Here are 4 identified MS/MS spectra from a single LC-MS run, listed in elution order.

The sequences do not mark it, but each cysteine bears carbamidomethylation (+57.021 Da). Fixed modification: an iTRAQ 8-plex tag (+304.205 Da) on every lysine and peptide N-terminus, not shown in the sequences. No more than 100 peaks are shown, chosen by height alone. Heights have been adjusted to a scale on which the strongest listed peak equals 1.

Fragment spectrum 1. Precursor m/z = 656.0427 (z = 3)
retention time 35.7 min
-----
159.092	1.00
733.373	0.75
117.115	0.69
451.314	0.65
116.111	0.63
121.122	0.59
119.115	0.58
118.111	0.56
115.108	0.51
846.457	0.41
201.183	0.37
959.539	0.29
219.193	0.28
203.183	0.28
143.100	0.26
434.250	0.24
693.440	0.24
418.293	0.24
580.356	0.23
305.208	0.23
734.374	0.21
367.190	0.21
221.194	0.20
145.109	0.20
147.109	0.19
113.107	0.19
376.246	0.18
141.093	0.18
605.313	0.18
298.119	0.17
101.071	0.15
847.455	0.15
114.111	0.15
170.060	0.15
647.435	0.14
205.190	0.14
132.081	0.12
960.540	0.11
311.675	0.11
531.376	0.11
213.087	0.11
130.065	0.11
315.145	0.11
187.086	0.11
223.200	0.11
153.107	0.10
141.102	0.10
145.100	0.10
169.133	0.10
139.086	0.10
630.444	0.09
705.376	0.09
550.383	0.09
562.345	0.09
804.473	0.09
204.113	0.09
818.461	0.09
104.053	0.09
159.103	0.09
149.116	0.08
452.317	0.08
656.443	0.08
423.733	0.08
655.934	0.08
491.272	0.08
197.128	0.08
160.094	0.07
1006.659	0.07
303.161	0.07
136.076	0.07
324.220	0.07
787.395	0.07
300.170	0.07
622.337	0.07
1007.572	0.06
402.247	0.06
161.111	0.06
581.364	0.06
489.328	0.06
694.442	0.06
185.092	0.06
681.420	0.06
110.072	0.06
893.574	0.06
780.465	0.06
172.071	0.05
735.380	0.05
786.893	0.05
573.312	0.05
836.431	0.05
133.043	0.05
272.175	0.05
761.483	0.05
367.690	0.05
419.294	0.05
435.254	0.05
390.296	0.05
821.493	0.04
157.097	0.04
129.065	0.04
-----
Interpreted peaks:
159.092,W immonium
733.373,b4
117.115,reporter
451.314,y1
116.111,reporter
121.122,reporter
119.115,reporter
118.111,reporter
115.108,reporter
846.457,b5
959.539,b6
434.250,b1
693.440,y3
580.356,y2
305.208,tag ion
734.374,b4 iso1
113.107,reporter
605.313,b3
101.071,Q immonium
847.455,b5 iso1
114.111,reporter
960.540,b6 iso1
705.376,a4
562.345,y2-H2O
804.473,y4-NH3
818.461,a5
452.317,y1 iso1
491.272,b2
160.094,W immonium iso1
1007.572,y5
402.247,y4-H2O++
581.364,y2 iso1
694.442,y3 iso1
735.380,b4 iso2
435.254,b1 iso1
821.493,y4
Leading candidate: EGNQILWQLEK (confidence 0.99)
Precursor mass error: -4.2 ppm
Intensity explained: 58%
From protein: Uncharacterized protein (MAE_28340, B0JJL4)

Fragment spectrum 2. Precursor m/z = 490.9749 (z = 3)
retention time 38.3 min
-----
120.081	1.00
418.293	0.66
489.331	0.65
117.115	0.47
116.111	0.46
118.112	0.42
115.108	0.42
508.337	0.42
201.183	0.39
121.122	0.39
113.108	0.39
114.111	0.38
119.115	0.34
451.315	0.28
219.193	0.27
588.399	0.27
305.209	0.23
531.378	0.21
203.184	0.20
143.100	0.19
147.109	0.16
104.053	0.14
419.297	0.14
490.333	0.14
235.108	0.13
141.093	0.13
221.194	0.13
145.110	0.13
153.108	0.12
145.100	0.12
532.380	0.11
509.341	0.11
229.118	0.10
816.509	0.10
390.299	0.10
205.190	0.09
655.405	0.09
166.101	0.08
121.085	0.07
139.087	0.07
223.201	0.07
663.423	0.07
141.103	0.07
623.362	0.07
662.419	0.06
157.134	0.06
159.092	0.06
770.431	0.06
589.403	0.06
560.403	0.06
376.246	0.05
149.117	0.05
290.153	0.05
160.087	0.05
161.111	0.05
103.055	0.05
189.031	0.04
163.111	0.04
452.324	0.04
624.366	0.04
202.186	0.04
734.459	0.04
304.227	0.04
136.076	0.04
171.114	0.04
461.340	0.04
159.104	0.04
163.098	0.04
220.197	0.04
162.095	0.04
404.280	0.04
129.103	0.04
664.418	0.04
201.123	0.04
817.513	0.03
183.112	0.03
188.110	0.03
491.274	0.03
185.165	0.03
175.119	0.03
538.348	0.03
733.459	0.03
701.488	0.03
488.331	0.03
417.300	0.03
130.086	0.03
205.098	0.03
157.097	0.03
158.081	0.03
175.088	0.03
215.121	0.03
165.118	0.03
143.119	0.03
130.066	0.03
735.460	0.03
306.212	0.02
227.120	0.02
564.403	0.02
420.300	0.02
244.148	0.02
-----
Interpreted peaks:
418.293,b1
489.331,b2
117.115,reporter
116.111,reporter
118.112,reporter
115.108,reporter
508.337,y2
121.122,reporter
113.108,reporter
114.111,reporter
119.115,reporter
451.315,y1
588.399,b3
305.209,tag ion
419.297,b1 iso1
490.333,b2 iso1
509.341,y2 iso1
816.509,b5
390.299,a1
655.405,y3
770.431,y4
589.403,b3 iso1
560.403,a3
461.340,a2
817.513,b5 iso1
701.488,b4
306.212,tag ion iso1
420.300,b1 iso2
Leading candidate: IAVLDFGK (confidence 0.99)
Precursor mass error: -2.6 ppm
Intensity explained: 53%
From protein: Amino acid transport system ATP-binding protein (MAE_62970, B0JLC0)

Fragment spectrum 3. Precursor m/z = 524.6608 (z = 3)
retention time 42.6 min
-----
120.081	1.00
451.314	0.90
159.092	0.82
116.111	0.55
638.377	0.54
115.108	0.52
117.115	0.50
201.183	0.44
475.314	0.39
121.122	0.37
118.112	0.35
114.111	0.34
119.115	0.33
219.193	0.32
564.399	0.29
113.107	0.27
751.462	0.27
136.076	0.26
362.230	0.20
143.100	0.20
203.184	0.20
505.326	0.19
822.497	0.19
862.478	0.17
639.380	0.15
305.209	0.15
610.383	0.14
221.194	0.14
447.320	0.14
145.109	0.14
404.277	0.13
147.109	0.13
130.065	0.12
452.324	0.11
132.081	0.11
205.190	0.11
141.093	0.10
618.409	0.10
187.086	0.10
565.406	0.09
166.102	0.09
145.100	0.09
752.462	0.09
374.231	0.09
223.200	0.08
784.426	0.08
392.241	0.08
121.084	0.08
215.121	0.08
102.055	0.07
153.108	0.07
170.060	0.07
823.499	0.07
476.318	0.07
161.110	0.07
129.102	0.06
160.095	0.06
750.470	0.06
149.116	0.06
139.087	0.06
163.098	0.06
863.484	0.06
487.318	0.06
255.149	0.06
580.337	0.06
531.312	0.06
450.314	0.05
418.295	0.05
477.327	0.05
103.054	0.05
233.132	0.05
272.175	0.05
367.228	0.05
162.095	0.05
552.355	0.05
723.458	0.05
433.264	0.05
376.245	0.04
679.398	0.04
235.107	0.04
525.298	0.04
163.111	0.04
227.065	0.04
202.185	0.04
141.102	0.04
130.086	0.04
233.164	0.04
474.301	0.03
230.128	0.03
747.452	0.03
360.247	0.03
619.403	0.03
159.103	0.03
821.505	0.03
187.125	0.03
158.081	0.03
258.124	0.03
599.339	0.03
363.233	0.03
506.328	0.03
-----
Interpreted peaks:
451.314,y1
159.092,W immonium
116.111,reporter
638.377,b3
115.108,reporter
117.115,reporter
475.314,b2
121.122,reporter
118.112,reporter
114.111,reporter
119.115,reporter
564.399,y2
113.107,reporter
751.462,b4
136.076,Y immonium
362.230,b1
822.497,b5
639.380,b3 iso1
305.209,tag ion
610.383,a3
447.320,a2
565.406,y2 iso1
752.462,b4 iso1
823.499,b5 iso1
476.318,b2 iso1
160.095,W immonium iso1
750.470,y3
367.228,y3-NH3++
230.128,internal-AW-CO
821.505,y4
258.124,internal-AW
363.233,b1 iso1
Leading candidate: GLYLAWLK (confidence 0.99)
Precursor mass error: -5.8 ppm
Intensity explained: 56%
From protein: Uncharacterized protein (MAE_54140, B0JGH0)

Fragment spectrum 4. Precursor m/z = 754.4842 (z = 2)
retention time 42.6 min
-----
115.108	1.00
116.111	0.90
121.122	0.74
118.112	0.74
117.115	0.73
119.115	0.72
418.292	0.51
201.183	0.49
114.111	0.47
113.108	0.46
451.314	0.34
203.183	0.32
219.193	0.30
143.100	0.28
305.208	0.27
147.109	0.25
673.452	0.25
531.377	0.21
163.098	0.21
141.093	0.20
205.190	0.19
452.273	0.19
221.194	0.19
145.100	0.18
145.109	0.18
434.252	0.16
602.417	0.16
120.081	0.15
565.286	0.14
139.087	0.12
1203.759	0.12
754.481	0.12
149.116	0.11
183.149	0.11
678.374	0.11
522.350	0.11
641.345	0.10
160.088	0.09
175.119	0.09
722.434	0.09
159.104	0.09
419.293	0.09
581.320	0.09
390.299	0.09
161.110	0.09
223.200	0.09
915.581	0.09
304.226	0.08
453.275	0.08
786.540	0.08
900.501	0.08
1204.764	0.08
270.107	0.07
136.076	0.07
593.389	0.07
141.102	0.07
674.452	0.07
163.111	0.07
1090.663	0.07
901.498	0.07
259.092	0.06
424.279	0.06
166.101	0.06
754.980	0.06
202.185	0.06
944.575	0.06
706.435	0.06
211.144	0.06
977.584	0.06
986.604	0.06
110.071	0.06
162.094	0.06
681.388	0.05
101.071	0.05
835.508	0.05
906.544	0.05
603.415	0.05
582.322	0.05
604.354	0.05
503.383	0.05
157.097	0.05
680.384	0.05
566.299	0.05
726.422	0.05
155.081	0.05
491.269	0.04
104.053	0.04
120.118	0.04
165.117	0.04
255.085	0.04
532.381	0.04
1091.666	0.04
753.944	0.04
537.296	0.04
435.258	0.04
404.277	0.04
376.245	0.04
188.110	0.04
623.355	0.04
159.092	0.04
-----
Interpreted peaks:
115.108,reporter
116.111,reporter
121.122,reporter
118.112,reporter
117.115,reporter
119.115,reporter
418.292,b1
114.111,reporter
113.108,reporter
451.314,y1
305.208,tag ion
673.452,b4
531.377,b2
602.417,b3
754.481,p++
522.350,y2
722.434,y4
419.293,b1 iso1
390.299,a1
915.581,b6
786.540,b5
593.389,y3
674.452,b4 iso1
1090.663,y8
754.980,p++ iso1
977.584,y7
986.604,b7
835.508,y5
906.544,y6
603.415,b3 iso1
503.383,a2
120.118,reporter
532.381,b2 iso1
1091.666,y8 iso1
Leading candidate: LLAAIEAAK (confidence 0.99)
Precursor mass error: -3.7 ppm
Intensity explained: 57%
From protein: Two-component response regulator (MAE_19750, B0JXH0)

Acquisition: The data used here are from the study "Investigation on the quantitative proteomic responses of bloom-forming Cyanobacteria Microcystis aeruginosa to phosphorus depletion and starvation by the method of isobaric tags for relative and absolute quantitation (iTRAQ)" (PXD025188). The sample was taken from Microcystis aeruginosa. The study asks how phosphorus limitation changes the proteome of the bloom-forming cyanobacterium Microcystis aeruginosa FACHB-905 and its microcystin production. Cultures were grown for 7 days at 5.4, 0.054 or 0 mg/L phosphorus, and biological replicates were combined in one 8-plex iTRAQ experiment. The runs are the 15 SCX fractions of that single labelled mixture. Sample details: strain: FACHB-905; material: cells; medium: BG-11 with varied phosphorus; time: 7 days; mixed conditions: phosphorus 5.4 mg/L (2 replicates), 0.054 mg/L (3 replicates), 0 mg/L (3 replicates); fraction: SCX fraction 7. Protease: trypsin. Spectra were recorded on Q Exactive HF using HCD fragmentation.